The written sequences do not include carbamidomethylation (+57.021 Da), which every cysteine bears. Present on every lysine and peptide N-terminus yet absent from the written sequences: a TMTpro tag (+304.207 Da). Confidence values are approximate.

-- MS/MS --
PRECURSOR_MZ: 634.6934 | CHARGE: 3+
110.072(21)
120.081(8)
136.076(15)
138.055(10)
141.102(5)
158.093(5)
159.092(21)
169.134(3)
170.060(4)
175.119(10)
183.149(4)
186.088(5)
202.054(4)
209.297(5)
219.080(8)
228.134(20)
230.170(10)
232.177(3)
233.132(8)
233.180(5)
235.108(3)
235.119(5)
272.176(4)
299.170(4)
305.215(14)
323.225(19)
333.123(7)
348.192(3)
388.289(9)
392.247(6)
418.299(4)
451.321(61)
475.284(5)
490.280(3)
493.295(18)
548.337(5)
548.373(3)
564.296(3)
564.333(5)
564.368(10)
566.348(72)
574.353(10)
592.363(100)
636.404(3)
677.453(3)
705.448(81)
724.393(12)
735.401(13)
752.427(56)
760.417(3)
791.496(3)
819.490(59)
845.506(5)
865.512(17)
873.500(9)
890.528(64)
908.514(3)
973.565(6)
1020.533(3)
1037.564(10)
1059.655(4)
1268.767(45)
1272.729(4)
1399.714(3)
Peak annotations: 451.321 (y1), 566.348 (y2), 752.427 (y3), 865.512 (y4), 392.247 (b1), 493.295 (b2), 592.363 (b3), 705.448 (b4), 819.490 (b5), 890.528 (b6), 1037.564 (b7), 548.337 (y2-18), 735.401 (y3-17), 475.284 (b2-18), 574.353 (b3-18), 873.500 (b6-17), 973.565 (b7-64), 1020.533 (b7-17), 1272.729 (b9-64), 564.368 (a3), 677.453 (a4), 791.496 (a5), 158.093 (int(NA-28)), 186.088 (int(NA)), 219.080 (int(AM(ox))), 228.134 (int(IN)), 299.170 (int(INA)), 333.123 (int(NAM(ox))), 159.092 (W immonium), 305.215 (tag ion)
Best candidate: STVINAM(ox)LWDK
Confidence in the match: firm, 99%
Precursor error: +0.3 ppm
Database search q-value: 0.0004
Taxon: Python bivittatus
Measured neutral mass: 1901.058 Da
Residues whose order the peaks leave open: none

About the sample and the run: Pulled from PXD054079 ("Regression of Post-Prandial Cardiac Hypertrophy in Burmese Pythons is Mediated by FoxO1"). Organism(s): Python bivittatus. enzyme=trypsin. MS instrument: Q Exactive HF-X. Note that fragments of known charge are reported as if singly charged.